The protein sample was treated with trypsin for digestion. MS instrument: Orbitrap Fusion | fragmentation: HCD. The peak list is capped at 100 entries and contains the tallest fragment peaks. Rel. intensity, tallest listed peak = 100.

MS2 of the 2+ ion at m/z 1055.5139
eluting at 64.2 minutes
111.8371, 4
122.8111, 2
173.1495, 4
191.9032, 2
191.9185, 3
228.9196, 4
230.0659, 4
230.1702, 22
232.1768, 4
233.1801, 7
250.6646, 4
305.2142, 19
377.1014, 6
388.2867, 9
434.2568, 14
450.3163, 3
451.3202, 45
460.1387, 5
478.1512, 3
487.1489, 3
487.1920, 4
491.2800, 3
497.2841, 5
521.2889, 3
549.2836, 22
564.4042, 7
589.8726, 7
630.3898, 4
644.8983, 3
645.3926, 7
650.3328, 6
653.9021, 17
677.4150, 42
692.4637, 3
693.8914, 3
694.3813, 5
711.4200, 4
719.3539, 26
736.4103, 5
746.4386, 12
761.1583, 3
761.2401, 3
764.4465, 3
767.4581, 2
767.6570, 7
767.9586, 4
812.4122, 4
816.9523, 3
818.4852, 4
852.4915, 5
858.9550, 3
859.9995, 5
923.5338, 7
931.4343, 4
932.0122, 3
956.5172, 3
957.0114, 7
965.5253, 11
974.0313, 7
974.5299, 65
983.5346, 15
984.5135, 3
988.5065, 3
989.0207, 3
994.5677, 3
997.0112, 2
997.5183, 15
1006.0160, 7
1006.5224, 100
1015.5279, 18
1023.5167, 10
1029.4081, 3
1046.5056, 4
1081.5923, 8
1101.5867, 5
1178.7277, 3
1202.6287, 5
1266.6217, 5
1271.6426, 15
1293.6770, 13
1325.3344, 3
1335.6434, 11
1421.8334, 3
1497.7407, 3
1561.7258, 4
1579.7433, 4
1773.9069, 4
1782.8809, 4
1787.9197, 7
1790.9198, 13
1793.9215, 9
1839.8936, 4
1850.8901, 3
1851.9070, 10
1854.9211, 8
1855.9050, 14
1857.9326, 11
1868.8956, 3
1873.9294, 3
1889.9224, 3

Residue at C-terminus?
Lysine (K)

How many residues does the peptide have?
The peptide is 13 residues long.

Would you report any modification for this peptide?
Yes, the peptide has a TMTpro tag on the N-terminus, phosphorylation on S4, carbamidomethylation on C10 and a TMTpro tag on K13.

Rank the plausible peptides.
(tmtpro)-ESES(ph)PDSAAC(cam)QIK(tmtpro) (confidence 99%)

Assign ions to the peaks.
cleaved tag (305.2142); b1 (434.2568); y1 (451.3202); b2 (521.2889); y2 (564.4042); b3 (650.3328); y3 (692.4637); b4-H3PO4 (719.3539); y4 (852.4915); y5 (923.5338); b6-H3PO4 (931.4343); y6 (994.5677); precursor-H3PO4++ (1006.5224); b6 (1029.4081); precursor-H2O++ (1046.5056); y7 (1081.5923); y9 (1293.6770); b12-H3PO4 (1561.7258)

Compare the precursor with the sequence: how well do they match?
From the calculated m/z, 1055.5046, an error of +8.8 ppm follows.

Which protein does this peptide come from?
InaD-like protein (Patj, Q63ZW7), residues 1397 to 1409.